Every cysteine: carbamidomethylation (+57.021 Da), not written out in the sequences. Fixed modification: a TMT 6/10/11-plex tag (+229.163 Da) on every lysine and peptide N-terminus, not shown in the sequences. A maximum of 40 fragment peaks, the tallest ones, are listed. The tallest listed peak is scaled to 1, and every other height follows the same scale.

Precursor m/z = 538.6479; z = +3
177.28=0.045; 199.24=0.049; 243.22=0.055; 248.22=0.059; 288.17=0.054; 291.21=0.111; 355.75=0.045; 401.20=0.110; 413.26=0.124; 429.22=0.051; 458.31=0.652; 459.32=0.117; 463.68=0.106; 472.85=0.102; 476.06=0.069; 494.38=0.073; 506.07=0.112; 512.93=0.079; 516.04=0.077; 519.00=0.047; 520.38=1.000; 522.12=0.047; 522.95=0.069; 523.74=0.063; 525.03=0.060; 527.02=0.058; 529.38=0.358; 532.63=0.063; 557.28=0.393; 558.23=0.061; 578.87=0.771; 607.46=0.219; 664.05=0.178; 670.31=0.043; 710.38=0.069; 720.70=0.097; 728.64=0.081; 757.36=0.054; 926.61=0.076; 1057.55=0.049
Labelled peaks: 288.17 (y(2) +LR), 401.20 (y(3) +L), 458.31 (y(4) +G), 557.28 (y(5) +V), 670.31 (y(6) +L), 757.36 (y(7) +S), 710.38 (b(4)), 472.85 (b(6)^2 +FS), 1057.55 (b(7) +L), 529.38 (b(7)^2), 578.87 (b(8)^2 +V), 607.46 (b(9)^2 +G), 664.05 (b(10)^2 +L), 720.70 (b(11)^2 +L), 463.68 (b(6)-H2O^2), 520.38 (b(7)-H2O^2), 459.32 (y(4) isotope), 558.23 (y(5) isotope)
Leading candidate: M(ox)LGYFSLVGLLR (0.99)
Modified residues: oxidation on M1; Molecular formula: C73[13C]4H125N16[15N]O18S; Matched intensity: 75%; Backbone bonds with an ion: 8 of 11; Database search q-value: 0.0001; Organism: Homo sapiens; Measured neutral mass: 1612.922 Da

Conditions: The sample was taken from Homo sapiens. Recorded for this sample: material: cells; health: high grade serous ovarian cancer; extract: acetyl-lysine peptide enrichment (acetylome); multiplexed conditions: cell line pairs (platinum-sensitive and resistant), carboplatin 8 h, 24 h or vehicle, plus bridge channel. Digest: trypsin. Instrument used: Orbitrap Fusion. Fragmentation used: CID. Fragment m/z values are accurate only to about 0.5.